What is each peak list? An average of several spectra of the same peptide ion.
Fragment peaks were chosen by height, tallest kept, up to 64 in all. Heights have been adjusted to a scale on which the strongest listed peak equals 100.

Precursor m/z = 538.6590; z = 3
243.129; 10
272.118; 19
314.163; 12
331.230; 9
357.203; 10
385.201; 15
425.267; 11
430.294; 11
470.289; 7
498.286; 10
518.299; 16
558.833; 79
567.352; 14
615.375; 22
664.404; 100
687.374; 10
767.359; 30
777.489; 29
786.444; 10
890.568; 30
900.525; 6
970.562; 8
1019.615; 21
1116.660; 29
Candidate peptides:
1. AAELLPELLPHVLAK, 99%
Formula: C76H128N18O20; Calculated monoisotopic mass: 1612.9552 Da; Explained intensity: 87%
Fragment annotation: 331.230 -> y3; 430.294 -> y4; 567.352 -> y5; 664.404 -> y6; 777.489 -> y7; 890.568 -> y8; 1019.615 -> y9; 1116.660 -> y10; 558.833 -> y10²⁺; 615.375 -> y11²⁺; 272.118 -> b3; 385.201 -> b4; 498.286 -> b5; 357.203 -> a4; 470.289 -> a5; 243.129 -> EL internal; 314.163 -> AEL internal; 518.299 -> PHVLA internal; 687.374 -> PELLPH internal

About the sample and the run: Organism of origin: Zea mays. Fragmented using CID.